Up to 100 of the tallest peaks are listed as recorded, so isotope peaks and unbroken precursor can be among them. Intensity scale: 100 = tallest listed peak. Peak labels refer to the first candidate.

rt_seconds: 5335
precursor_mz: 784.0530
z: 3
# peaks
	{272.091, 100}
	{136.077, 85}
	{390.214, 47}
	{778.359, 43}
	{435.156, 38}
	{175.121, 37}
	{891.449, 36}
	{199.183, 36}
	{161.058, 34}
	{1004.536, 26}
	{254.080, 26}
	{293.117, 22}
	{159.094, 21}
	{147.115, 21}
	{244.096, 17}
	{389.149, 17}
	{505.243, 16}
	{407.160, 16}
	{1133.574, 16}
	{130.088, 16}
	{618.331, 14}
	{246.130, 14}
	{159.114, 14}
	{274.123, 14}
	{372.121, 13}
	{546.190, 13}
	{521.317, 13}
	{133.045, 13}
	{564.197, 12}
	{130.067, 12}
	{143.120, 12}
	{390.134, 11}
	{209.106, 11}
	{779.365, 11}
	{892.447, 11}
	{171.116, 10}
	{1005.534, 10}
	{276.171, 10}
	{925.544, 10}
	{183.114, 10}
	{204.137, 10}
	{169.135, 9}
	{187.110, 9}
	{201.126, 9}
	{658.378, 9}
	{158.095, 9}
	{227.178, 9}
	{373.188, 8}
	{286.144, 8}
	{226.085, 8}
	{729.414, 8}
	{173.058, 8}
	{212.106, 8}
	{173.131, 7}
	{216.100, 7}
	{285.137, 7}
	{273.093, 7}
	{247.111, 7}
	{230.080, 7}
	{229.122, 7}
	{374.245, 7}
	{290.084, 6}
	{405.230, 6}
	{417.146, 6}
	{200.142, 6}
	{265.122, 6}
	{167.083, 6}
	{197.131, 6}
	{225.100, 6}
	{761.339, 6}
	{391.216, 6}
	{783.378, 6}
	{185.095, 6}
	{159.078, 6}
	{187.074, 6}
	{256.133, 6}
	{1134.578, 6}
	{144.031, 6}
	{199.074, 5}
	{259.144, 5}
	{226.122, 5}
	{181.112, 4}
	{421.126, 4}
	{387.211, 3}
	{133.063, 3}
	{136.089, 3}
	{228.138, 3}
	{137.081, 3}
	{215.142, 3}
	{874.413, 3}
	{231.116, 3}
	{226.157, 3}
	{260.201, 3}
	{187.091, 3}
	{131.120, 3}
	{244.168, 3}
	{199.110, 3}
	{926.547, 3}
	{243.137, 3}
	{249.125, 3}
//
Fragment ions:
133.045 → immonium C(cam)
136.077 → immonium Y
137.081 → immonium Y+i
158.095 → y1-17
175.121 → y1
259.144 → y2-17
276.171 → y2
373.188 → y3-17
387.211 → internal LLC(cam)
390.214 → y3
391.216 → y3+i
407.160 → internal DQY
505.243 → y4
618.331 → y5
761.339 → y6-17
778.359 → y6
779.365 → y6+i
874.413 → y7-17
891.449 → y7
892.447 → y7+i
1004.536 → y8
1005.534 → y8+i
1133.574 → y9
1134.578 → y9+i
Proposed peptides: {"(ac)-LANKADRDQYELLC(cam)LDNTR": "secure"}
Mods: acetylation on the N-terminus and carbamidomethylation on C14
Precursor mass error: -0.5 ppm
Explained intensity: 35%
Bonds covered: 9 of 18
Organism: Homo sapiens

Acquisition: In terms of species, the sample is from Homo sapiens. Conditions of this sample: material: aqueous humor; method: label-free shotgun LC-MS/MS, Q Exactive. The data were collected using HCD fragmentation.